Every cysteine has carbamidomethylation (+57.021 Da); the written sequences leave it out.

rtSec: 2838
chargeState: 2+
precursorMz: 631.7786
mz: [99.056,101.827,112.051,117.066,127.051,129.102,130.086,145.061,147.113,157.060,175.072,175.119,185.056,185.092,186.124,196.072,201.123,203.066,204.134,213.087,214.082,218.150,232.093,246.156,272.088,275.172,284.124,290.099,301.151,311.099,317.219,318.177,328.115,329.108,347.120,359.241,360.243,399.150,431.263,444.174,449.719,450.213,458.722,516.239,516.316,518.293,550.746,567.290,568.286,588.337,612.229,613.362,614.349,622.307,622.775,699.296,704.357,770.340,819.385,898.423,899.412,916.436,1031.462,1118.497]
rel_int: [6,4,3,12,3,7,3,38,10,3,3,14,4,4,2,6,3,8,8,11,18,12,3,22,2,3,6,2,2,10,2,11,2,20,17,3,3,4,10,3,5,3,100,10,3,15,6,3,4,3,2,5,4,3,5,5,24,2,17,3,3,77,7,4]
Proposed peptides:
#1 GSSDPDAN[Deamidated]SNVAK 98%
Formula: C49H79N15O24
Calculated mass: 1261.5422 Da
Matched intensity: 80%
Cleavages seen: 10 of 12
Neutral mass: 1261.543 Da
Labelled peaks:
117.066	a2
127.051	b2-H2O
129.102	y1-H2O
130.086	y1-NH3
145.061	b2
147.113	y1
157.060	internal SS-H2O
175.072	internal SS
185.056	internal SD-H2O
185.092	internal DP-CO
201.123	y2-NH3
203.066	internal SD
213.087	internal DP
214.082	b3-H2O
218.150	y2
232.093	b3
272.088	internal SSD-H2O
284.124	internal PDA
290.099	internal SSD
301.151	internal SNV
317.219	y3
328.115	internal DPD
329.108	b4-H2O
347.120	b4
399.150	internal DPDA
431.263	y4
444.174	b5
449.719	y9-H2O^2+
450.213	y9-NH3^2+
458.722	y9^2+
516.239	y10^2+
518.293	y5
550.746	y11-H2O^2+
612.229	b7-H2O
622.775	prec-H2O^2+
704.357	y7
819.385	y8
898.423	y9-H2O
899.412	y9-NH3
916.436	y9
1031.462	y10
1118.497	y11

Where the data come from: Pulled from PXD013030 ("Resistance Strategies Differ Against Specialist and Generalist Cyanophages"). Recorded for this sample: organism: Synechococcus; treatment: cyanophage infection. Proteins were digested with trypsin. Instrument: Q Exactive, HCD.